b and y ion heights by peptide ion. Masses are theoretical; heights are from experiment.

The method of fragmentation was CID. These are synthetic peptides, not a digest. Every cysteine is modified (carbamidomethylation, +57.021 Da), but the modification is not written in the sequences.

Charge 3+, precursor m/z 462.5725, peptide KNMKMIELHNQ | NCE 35
147.076	9	y1
187.596	3	b3²⁺
199.593	3	y3²⁺
243.145	12	b2
251.644	4	b4²⁺
261.119	18	y2
317.164	3	b5²⁺
320.656	3	y5²⁺
373.706	19	b6²⁺
374.186	15	b3
377.198	13	y6²⁺
398.178	18	y3
438.228	15	b7²⁺
442.718	24	y7²⁺
494.770	7	b8²⁺
502.281	15	b4
506.766	10	y8²⁺
511.262	22	y4
563.299	30	b9²⁺
572.286	28	y9²⁺
620.320	100	b10²⁺
629.308	88	y10²⁺
633.321	6	b5
640.305	34	y5
746.405	1	b6
753.389	13	y6
884.429	6	y7

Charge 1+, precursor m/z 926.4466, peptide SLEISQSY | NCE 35
330.166	13	b3
397.172	10	y3
443.250	20	b4
484.204	24	y4
530.282	23	b5
597.288	23	y5
658.341	41	b6
726.330	16	y6
745.373	100	b7

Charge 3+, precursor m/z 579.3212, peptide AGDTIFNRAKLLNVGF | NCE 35
166.086	2	y1
223.108	7	y2
244.093	1	b3
322.176	2	y3
345.140	2	b4
436.219	4	y4
458.225	5	b5
509.314	1	y9²⁺
537.788	2	b10²⁺
549.303	2	y5
566.335	2	y10²⁺
594.330	2	b11²⁺
639.870	27	y11²⁺
650.872	17	b12²⁺
696.411	8	y12²⁺
707.894	16	b13²⁺
746.935	7	y13²⁺
757.428	55	b14²⁺
785.939	100	b15²⁺
804.449	10	y14²⁺
832.960	3	y15²⁺
946.474	2	b9

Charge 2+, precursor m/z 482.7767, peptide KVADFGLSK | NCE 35
147.113	2	y1
228.171	6	b2
234.145	9	y2
281.155	1	b5²⁺
299.208	2	b3
347.229	2	y3
404.250	5	y4
414.235	29	b4
551.319	70	y5
561.303	2	b5
618.325	2	b6
666.346	16	y6
731.409	10	b7
737.383	100	y7
818.441	10	b8
836.451	86	y8

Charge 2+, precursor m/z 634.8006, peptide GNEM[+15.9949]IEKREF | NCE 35
448.150	20	b4
451.230	40	y3
484.747	40	y7²⁺
487.740	20	b8²⁺
549.268	30	y8²⁺
552.261	80	b9²⁺
561.234	100	b5
579.325	100	y4
690.276	20	b6
708.367	50	y5
821.452	20	y6

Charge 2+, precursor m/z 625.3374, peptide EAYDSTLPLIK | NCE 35
201.087	3	b2
260.197	3	y2
364.150	3	b3
373.281	2	y3
470.334	100	y4
479.177	5	b4
525.297	14	y9²⁺
560.816	2	y10²⁺
566.209	4	b5
583.418	28	y5
667.257	3	b6
684.465	29	y6
771.497	31	y7
780.341	14	b7
877.394	1	b8
886.524	26	y8
990.478	1	b9
1049.588	15	y9
1103.562	7	b10

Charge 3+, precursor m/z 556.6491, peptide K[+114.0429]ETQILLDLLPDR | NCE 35
175.119	3	y1
357.693	2	b5²⁺
372.188	2	b2
387.199	100	y3
414.235	19	b6²⁺
421.243	6	y7²⁺
470.777	29	b7²⁺
477.785	3	y8²⁺
500.283	47	y4
528.290	43	b8²⁺
534.327	1	y9²⁺
584.832	54	b9²⁺
601.294	3	b4
613.367	13	y5
641.374	88	b10²⁺
713.401	2	y12²⁺
714.378	12	b5
728.394	24	y6
827.462	13	b6
841.478	9	y7
940.546	2	b7
1055.573	4	b8
1168.657	2	b9

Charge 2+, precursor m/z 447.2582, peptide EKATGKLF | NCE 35
166.086	33	y1
279.170	22	y2
329.182	11	b3
364.719	22	b7²⁺
382.737	33	y7²⁺
430.230	44	b4
464.287	22	y4
565.334	33	y5
615.346	11	b6
636.372	100	y6
728.430	11	b7

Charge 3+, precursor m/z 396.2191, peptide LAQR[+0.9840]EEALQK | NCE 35
185.128	8	b2
364.682	2	b6²⁺
388.255	2	y3
437.735	4	y7²⁺
459.293	3	y4
501.764	100	y8²⁺
537.283	86	y9²⁺

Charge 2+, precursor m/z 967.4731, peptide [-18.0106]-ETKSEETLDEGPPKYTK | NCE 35
341.182	1	b3
411.224	16	y3
428.214	6	b4
450.719	1	b8²⁺
460.248	14	y8²⁺
508.233	7	b9²⁺
517.761	9	y9²⁺
539.319	8	y4
557.257	16	b5
572.754	17	b10²⁺
574.303	3	y10²⁺
601.265	1	b11²⁺
624.827	6	y11²⁺
636.372	13	y5
649.791	7	b12²⁺
686.299	18	b6
689.348	12	y12²⁺
698.317	3	b13²⁺
733.424	46	y6
753.870	13	y13²⁺
762.365	2	b14²⁺
787.347	10	b7
790.446	77	y7
797.386	25	y14²⁺
843.896	18	b15²⁺
861.433	11	y15²⁺
894.420	23	b16²⁺
900.431	13	b8
911.957	4	y16²⁺
919.488	100	y8
1015.458	85	b9
1034.515	41	y9
1144.500	27	b10
1147.599	24	y10
1201.522	10	b11
1248.647	41	y11
1377.690	22	y12
1506.732	5	y13
1523.722	22	b14
1593.764	6	y14
1686.786	4	b15
1787.833	3	b16